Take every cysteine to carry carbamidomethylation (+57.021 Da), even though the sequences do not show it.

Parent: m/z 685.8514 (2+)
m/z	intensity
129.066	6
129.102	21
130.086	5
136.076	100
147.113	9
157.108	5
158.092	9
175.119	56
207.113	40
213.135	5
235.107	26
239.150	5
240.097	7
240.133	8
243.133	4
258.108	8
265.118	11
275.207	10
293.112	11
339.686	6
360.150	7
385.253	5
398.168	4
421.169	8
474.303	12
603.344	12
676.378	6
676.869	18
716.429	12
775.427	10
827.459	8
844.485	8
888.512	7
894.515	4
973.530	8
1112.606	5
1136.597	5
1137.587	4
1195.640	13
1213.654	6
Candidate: YAYEQIEAQKK (0.99)
Chemical formula: C62H95N15O20
Calculated monoisotopic mass: 1369.6878 Da
Precursor mass error: +0.3 ppm
Bonds covered: 8 of 10
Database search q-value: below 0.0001
Peak annotations:
mz,ion
147.11,y1+ +K
275.21,y2+ +K
474.30,y4+ +AQ
603.34,y5+ +E
716.43,y6+ +I
844.49,y7+ +Q
973.53,y8+ +E
1136.60,y9+ +Y
235.11,b2+ +YA
398.17,b3+ +Y
129.10,y1-H2O+
130.09,y1-NH3+
385.25,y3-H2O+
827.46,y7-NH3+
207.11,a2+
240.10,EQ-H2O internal
243.13,IE internal
258.11,EQ internal
265.12,YE-CO internal
293.11,YE internal
421.17,YEQ internal
136.08,imm(Y)
Likely interfering peptide: RTSHITVVVSDR [z=2] - y1+ 175.12, y7+ 775.43, y8+ 888.51, b8+ 894.52, y10+ 1112.61, b11+ 1195.64, y11+ 1213.65

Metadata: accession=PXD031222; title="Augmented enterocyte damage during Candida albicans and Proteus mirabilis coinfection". The study's record names Candida albicans and Proteus mirabilis HI4320. Sample conditions: strain: HI4320; medium: KBM cell culture medium; treatment: none (unconditioned medium); time: 5 h. The proteins had been digested by trypsin. MS instrument: Q Exactive HF.